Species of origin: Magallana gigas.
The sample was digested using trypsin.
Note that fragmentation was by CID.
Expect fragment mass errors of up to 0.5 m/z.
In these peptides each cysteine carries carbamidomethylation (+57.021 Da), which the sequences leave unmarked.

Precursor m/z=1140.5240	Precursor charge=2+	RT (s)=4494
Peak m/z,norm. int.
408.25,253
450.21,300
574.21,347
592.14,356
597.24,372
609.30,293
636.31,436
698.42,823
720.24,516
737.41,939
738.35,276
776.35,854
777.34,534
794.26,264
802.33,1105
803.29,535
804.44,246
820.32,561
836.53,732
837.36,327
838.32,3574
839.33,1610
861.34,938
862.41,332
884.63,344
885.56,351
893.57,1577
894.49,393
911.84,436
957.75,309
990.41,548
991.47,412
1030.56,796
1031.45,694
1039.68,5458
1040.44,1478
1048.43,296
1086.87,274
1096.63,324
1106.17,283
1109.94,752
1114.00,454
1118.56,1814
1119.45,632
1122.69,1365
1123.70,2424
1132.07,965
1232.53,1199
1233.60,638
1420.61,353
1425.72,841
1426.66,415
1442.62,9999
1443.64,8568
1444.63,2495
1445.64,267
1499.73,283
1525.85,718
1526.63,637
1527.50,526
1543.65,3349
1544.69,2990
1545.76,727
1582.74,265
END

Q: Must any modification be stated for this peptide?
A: No reportable modification.

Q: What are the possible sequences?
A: SDYENKTPLNQEYTFSSTR [almost certain]

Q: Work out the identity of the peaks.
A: y4 = 450.21, y5 = 597.24, y6 = 698.42, y7 = 861.34, y8 = 990.41, y9 = 1118.56, y10 = 1232.53, y12 = 1442.62, y13 = 1543.65, y14^2 = 836.53, y15^2 = 893.57, y17^2 = 1039.68, b5 = 609.30, b6 = 737.41, b7 = 838.32, b9 = 1048.43, b13 = 1582.74, y12-17 = 1425.72, b5-17 = 592.14, b6-17 = 720.24, b7-18 = 820.32, b6 13C = 738.35, b7 13C = 839.33, y7 13C = 862.41, y8 13C = 991.47, y9 13C = 1119.45, y10 13C = 1233.60, y12-17 13C = 1426.66, y12 13C = 1443.64, y13 13C = 1544.69

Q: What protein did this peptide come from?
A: Uncharacterized protein (CGI_10004918, K1QRY9), residues 95 to 113; number of other genes with the same peptide: 2.